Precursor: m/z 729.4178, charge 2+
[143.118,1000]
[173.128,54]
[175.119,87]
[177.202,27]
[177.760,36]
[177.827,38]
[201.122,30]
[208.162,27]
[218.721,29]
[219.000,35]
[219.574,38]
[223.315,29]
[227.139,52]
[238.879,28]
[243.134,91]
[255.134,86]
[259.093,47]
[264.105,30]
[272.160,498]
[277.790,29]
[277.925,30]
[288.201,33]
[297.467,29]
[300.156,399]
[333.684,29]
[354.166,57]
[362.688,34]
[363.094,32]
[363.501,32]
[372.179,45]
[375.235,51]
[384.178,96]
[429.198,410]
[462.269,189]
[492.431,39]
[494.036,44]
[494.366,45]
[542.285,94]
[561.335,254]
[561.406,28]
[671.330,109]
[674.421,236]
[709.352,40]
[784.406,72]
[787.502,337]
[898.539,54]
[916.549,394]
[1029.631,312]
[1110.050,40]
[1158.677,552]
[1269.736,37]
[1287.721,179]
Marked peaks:
175.119 → y(1) +R
288.201 → y(2) +L
375.235 → y(3) +S
462.269 → y(4) +S
561.335 → y(5) +V
674.421 → y(6) +L
787.502 → y(7) +L
916.549 → y(8) +E
1029.631 → y(9) +L
1158.677 → y(10) +E
1287.721 → y(11) +E
300.156 → b(2) +[Carbamidomethyl]-LE
429.198 → b(3) +E
542.285 → b(4) +L
671.330 → b(5) +E
784.406 → b(6) +L
898.539 → y(8)-H2O
143.118 → a(1)
272.160 → a(2)
173.128 → internal-SL-CO
201.122 → internal-SL
243.134 → internal-EL
259.093 → internal-EE
354.166 → internal-EEL-H2O
372.179 → internal-EEL
Best match: [Carbamidomethyl]-LEELELLVSSLR (strong, 85%)
PTMs: carbamidomethylation on the N-terminus; Calculated mass: 1456.8137 Da; Intensity explained: 84%; Cleavages seen: 11 of 11; Protein match: Tenascin (Tnc, Q80YX1); Residues: 126-137; Species: Mus musculus; Stretches of unproven order: none

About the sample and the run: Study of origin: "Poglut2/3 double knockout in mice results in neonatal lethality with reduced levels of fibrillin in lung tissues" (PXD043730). Source species: Mus musculus. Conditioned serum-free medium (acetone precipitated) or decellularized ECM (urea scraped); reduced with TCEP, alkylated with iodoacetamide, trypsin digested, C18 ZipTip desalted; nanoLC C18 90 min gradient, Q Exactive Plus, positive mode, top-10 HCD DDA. For digestion, trypsin was used. MS/MS fragmentation: HCD.